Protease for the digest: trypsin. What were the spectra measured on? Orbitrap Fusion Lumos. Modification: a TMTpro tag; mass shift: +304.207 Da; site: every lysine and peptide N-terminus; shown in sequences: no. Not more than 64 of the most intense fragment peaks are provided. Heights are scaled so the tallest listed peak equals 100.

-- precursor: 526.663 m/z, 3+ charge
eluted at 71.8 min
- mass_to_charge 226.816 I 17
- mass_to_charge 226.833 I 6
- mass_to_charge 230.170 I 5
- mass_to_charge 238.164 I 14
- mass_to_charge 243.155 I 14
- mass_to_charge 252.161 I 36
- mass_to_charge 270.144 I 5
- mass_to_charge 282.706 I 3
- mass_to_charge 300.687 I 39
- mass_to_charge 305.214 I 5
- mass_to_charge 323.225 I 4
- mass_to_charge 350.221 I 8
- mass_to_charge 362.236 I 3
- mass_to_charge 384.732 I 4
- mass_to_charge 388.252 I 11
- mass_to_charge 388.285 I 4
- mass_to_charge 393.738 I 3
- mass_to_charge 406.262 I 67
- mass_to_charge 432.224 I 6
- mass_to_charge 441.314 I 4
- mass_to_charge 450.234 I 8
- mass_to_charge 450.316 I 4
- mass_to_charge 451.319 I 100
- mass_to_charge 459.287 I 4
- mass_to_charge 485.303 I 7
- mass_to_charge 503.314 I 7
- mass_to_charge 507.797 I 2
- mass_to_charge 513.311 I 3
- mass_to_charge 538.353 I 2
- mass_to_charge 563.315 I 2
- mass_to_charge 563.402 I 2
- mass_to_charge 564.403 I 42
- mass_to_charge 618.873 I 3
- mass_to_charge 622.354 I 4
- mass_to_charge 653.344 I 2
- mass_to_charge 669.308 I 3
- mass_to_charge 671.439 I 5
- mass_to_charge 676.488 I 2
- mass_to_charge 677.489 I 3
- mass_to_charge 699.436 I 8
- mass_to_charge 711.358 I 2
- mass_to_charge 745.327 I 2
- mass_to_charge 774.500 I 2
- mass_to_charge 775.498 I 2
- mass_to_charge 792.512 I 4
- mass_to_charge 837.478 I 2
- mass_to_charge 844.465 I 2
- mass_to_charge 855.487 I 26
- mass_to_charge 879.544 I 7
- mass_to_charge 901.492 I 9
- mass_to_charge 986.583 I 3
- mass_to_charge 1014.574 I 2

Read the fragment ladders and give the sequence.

For precursor m/z 526.663 and charge 3+: neutral mass 1576.967 Da.

The y ladder begins at 19.018 (water plus a proton) and is read from the C-terminus:
y1 451.319: +432.301 = K(+304.21)
y2 564.403: +113.084 = L/I
y3 677.489: +113.086 = L/I
y4 792.512: +115.023 = possibly D
y5 879.544: +87.032 = S
MH+ exceeds the last y ion by 698.43, corresponding to a gap, not read here

Start at 1.007 (a proton) and follow the b series from the N-terminus:
b1 406.262: +405.255 = T with the terminal +304.21
b2 503.314: +97.052 = P
b4 699.436: +196.122 = perhaps P + V (order unknown)
b6 901.492: +202.056 = perhaps D + S (order unknown)
b7 1014.574: +113.082 = L/I
From the end of the b ladder to the whole peptide (MH+, less water): 545.39 = perhaps K(+304.21) + L/I (order unknown)

So far the sequence reads TP(196.122 Da)S(115.023 Da)LLK, with masses in place of the unread parts. Each L may be isoleucine.

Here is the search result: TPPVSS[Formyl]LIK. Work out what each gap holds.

196.122: PV, 196.121 by calculation
115.023: S[Formyl], 115.027 by calculation
Its calculated mass is 1576.969 Da, and the precursor gives 1576.967.

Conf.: 90%
Peaks accounted for: 282.706 y2^2, 305.214 cleaved tag, 388.252 y4-17^2, 406.262 b1, 451.319 y1, 485.303 b2-18, 503.314 b2, 564.403 y2, 671.439 a4, 677.489 y3, 699.436 b4, 774.500 y4-18, 792.512 y4, 879.544 y5, 901.492 b6, 986.583 a7, 1014.574 b7